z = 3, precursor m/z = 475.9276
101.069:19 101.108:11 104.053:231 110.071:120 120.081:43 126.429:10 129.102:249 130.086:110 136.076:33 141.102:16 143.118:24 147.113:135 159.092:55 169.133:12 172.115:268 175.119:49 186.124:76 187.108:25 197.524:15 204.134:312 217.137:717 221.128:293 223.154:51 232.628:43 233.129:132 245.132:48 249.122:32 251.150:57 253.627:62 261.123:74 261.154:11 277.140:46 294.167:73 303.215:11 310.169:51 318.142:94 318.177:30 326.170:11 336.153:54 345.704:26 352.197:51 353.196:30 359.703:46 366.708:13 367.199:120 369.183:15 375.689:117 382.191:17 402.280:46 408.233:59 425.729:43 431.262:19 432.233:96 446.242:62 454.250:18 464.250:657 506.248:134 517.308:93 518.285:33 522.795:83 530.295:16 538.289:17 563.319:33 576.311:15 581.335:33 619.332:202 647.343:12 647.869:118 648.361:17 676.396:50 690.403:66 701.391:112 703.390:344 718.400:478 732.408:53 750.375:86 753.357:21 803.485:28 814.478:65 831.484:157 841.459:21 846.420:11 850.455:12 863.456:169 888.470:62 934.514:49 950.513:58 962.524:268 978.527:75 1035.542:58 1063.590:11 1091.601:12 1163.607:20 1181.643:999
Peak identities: y1+ = 147.113, y2+ = 204.134, y3+ = 367.199, y4+ = 464.250, y4++ = 232.628, y5+ = 563.319, y6+ = 676.396, y9++ = 522.795, y10+ = 1181.643, y11++ = 647.869, b2+ = 245.132, b3+ = 382.191, b4+ = 538.289, b5++ = 318.177, b6+ = 750.375, b6++ = 375.689, b7+ = 863.456, b7++ = 432.233, b8+ = 962.524, b9++ = 530.295, y1-H2O+ = 129.102, y1-NH3+ = 130.086, y2-H2O+ = 186.124, y2-NH3+ = 187.108, y4-H2O+ = 446.242, a2+ = 217.137, internal IH-CO = 223.154, internal PY-CO = 233.129, internal IH = 251.150, internal PY = 261.123, internal HR = 294.167, internal PYG = 318.142, internal PDL = 326.170, internal HRPD = 506.248, Imm-K = 101.108, Imm-M = 104.053, Imm-H = 110.071, Imm-Y = 136.076
Call: MIHRPDLVPYGK [0.99]
PTMs: none | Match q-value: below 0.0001 | Source protein: Glutathione S-transferase (SMACR_07466, A0A8S8ZD03) | Position in protein: 122-133 | Species: Sordaria macrospora | Precursor neutral mass: 1424.761 Da | Specificity: one end was not made by the enzyme | Order not fixed by the main ion series: none

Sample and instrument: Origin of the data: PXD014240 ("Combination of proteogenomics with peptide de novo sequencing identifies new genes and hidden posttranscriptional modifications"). In terms of species, the sample is from Sordaria macrospora. Cleaved with trypsin.